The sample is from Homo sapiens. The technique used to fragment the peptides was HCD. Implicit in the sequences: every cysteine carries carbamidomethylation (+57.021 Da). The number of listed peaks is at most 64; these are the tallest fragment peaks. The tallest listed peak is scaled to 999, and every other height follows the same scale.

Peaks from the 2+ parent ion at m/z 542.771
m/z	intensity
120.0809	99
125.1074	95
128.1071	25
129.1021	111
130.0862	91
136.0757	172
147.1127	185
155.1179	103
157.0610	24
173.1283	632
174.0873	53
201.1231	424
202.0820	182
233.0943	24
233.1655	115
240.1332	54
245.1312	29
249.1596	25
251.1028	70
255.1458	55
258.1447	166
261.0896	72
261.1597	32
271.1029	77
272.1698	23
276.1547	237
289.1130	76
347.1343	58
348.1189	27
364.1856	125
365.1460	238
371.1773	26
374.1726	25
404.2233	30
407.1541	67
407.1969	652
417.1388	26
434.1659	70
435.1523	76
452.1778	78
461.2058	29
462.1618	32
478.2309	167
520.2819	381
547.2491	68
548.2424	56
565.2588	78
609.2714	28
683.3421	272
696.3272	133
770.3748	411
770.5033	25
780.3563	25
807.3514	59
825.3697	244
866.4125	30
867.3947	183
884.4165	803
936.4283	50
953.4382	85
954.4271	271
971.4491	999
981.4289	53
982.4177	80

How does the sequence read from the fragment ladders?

The neutral mass calculated from the precursor m/z 542.771 and charge 2+ is 1083.527 Da.

y ladder, starting at 19.018 for water plus a proton, read from the C-terminus:
y1 147.1127: +128.0949 = K
y2 276.1547: +129.0420 = E
y3 407.1969: +131.0422 = M
y4 520.2819: +113.0850 = L/I
y5 683.3421: +163.0602 = Y
y6 770.3748: +87.0327 = S
y7 884.4165: +114.0417 = N
y8 971.4491: +87.0326 = S
MH+ - last y ion: 113.09 = L/I

From a start of one proton (1.007), the b ions read from the N-terminal end:
b2 201.1231: +200.1158 = a gap consistent with L/I + S, or T + V
b? 565.2588: +364.1357 = an unread stretch

For the matched peptide, LSNSYIMEK, the calculated mass is 1083.527 Da. Caveat: nothing in these steps tells L from I.

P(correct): 99%
What each peak is:
ion	m/z
y1-H2O	129.10
y1-NH3	130.09
imm(Y)	136.08
y1	147.11
a2	173.13
int. SN-CO	174.09
b2	201.12
int. SN	202.08
int. ME-CO	233.09
int. IM	245.13
int. SY	251.10
y2-H2O	258.14
int. ME	261.09
int. SNS-H2O	271.10
y2	276.15
int. SNS	289.11
int. NSY-H2O	347.13
int. SYI	364.19
int. NSY	365.15
int. IME	374.17
y3	407.20
int. SNSY	452.18
int. NSYI	478.23
y4	520.28
b5-H2O	547.25
b5	565.26
y5	683.34
y6	770.37
y7-H2O	866.41
y7-NH3	867.39
y7	884.42
y8-H2O	953.44
y8-NH3	954.43
y8	971.45